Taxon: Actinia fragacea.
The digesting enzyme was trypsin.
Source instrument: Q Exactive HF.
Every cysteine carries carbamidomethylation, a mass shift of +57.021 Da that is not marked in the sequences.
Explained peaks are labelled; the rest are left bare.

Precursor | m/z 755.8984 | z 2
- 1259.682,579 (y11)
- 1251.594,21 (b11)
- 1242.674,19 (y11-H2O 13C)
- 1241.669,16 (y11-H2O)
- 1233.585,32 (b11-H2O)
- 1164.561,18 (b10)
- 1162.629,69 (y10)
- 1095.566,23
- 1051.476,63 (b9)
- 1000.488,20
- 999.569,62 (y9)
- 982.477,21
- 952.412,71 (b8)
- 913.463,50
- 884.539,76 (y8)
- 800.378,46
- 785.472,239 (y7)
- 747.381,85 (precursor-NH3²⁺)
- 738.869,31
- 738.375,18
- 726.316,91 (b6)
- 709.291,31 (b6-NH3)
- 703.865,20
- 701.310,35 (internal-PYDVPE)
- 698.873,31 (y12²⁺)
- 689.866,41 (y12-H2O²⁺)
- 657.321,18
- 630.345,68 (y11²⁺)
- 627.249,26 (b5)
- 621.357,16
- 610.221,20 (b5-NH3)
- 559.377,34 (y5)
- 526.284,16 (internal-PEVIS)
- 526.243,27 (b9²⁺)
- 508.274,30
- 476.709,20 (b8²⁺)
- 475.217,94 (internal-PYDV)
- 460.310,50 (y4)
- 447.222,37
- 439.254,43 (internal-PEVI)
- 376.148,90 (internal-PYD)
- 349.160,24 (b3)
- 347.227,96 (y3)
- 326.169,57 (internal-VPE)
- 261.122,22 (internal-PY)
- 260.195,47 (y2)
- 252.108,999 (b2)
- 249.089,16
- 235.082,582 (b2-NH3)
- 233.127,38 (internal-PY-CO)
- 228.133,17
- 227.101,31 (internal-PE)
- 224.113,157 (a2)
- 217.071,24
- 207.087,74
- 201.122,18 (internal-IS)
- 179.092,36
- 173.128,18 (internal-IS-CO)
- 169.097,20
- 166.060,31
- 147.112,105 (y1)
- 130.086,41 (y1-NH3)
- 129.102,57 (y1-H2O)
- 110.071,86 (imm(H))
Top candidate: NHPYDVPEVISLK
ID confidence: high, 99%
Mods: none; Chemical formula: C69H107N17O21; Precursor mass error: -0.3 ppm; Cleavages seen: 11 of 12; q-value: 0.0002; Protein match: Protein CutA homolog (LOC116297729, A0A6P8I2X6); Location: 105-117; Measured neutral mass: 1509.782 Da